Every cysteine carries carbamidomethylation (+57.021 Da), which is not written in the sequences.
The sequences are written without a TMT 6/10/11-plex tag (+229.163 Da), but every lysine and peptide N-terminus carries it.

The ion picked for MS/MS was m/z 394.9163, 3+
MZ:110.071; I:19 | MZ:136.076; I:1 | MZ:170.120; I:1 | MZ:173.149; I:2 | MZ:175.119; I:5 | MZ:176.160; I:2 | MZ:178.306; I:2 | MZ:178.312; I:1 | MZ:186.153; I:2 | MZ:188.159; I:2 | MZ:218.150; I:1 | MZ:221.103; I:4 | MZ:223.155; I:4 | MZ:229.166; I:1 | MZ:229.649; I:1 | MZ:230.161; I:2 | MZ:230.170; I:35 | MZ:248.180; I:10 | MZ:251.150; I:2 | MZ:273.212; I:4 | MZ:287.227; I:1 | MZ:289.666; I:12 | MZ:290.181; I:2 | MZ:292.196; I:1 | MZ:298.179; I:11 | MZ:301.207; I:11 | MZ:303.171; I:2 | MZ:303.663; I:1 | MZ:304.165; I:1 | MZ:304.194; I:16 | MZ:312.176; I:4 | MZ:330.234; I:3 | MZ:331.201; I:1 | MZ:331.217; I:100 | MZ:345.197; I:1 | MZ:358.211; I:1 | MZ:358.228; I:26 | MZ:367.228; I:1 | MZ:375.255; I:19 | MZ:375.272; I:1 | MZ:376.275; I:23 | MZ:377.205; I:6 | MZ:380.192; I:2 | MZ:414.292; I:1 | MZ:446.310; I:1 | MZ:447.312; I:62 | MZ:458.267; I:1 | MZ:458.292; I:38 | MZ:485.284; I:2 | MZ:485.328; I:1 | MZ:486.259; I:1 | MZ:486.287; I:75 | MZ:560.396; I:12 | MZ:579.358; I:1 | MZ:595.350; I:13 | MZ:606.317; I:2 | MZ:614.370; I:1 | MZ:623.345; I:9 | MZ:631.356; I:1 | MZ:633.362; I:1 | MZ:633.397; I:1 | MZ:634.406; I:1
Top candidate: AGQHIAK (firm)
PTMs: only the fixed ones
Precursor error: -1.3 ppm
Share of listed intensity explained: 60%
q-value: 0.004
Termini: one end was not made by the enzyme
Stretches of unproven order: none
Matched peaks:
MZ:110.071; I:19; annotation:Imm-H | MZ:136.076; I:1; annotation:none | MZ:170.120; I:1; annotation:none | MZ:173.149; I:2; annotation:none | MZ:175.119; I:5; annotation:none | MZ:176.160; I:2; annotation:none | MZ:178.306; I:2; annotation:none | MZ:178.312; I:1; annotation:none | MZ:186.153; I:2; annotation:none | MZ:188.159; I:2; annotation:none | MZ:218.150; I:1; annotation:none | MZ:221.103; I:4; annotation:none | MZ:223.155; I:4; annotation:HI-CO internal | MZ:229.166; I:1; annotation:none | MZ:229.649; I:1; annotation:none | MZ:230.161; I:2; annotation:none | MZ:230.170; I:35; annotation:intact tag | MZ:248.180; I:10; annotation:none | MZ:251.150; I:2; annotation:HI internal | MZ:273.212; I:4; annotation:a(1)+ | MZ:287.227; I:1; annotation:none | MZ:289.666; I:12; annotation:none | MZ:290.181; I:2; annotation:none | MZ:292.196; I:1; annotation:none | MZ:298.179; I:11; annotation:none | MZ:301.207; I:11; annotation:b(1)+ | MZ:303.171; I:2; annotation:b(4)-H2O++ | MZ:303.663; I:1; annotation:b(4)-NH3++ | MZ:304.165; I:1; annotation:none | MZ:304.194; I:16; annotation:none | MZ:312.176; I:4; annotation:b(4)++ | MZ:330.234; I:3; annotation:a(2)+ | MZ:331.201; I:1; annotation:none | MZ:331.217; I:100; annotation:none | MZ:345.197; I:1; annotation:none | MZ:358.211; I:1; annotation:none | MZ:358.228; I:26; annotation:b(2)+ | MZ:367.228; I:1; annotation:none | MZ:375.255; I:19; annotation:none | MZ:375.272; I:1; annotation:none | MZ:376.275; I:23; annotation:y(1)+ | MZ:377.205; I:6; annotation:none | MZ:380.192; I:2; annotation:none | MZ:414.292; I:1; annotation:none | MZ:446.310; I:1; annotation:none | MZ:447.312; I:62; annotation:y(2)+ | MZ:458.267; I:1; annotation:none | MZ:458.292; I:38; annotation:a(3)+ | MZ:485.284; I:2; annotation:none | MZ:485.328; I:1; annotation:none | MZ:486.259; I:1; annotation:none | MZ:486.287; I:75; annotation:b(3)+ | MZ:560.396; I:12; annotation:y(3)+ | MZ:579.358; I:1; annotation:none | MZ:595.350; I:13; annotation:a(4)+ | MZ:606.317; I:2; annotation:b(4)-NH3+ | MZ:614.370; I:1; annotation:none | MZ:623.345; I:9; annotation:b(4)+ | MZ:631.356; I:1; annotation:none | MZ:633.362; I:1; annotation:none | MZ:633.397; I:1; annotation:none | MZ:634.406; I:1; annotation:none

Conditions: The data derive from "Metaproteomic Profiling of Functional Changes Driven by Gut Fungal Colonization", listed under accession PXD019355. The sample was taken from Mus musculus. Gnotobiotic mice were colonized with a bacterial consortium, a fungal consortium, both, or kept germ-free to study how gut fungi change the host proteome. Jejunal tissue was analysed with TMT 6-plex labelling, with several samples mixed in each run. Conditions of this sample: material: jejunal tissue. Proteins were digested with trypsin. Setup: Orbitrap Fusion Lumos, HCD.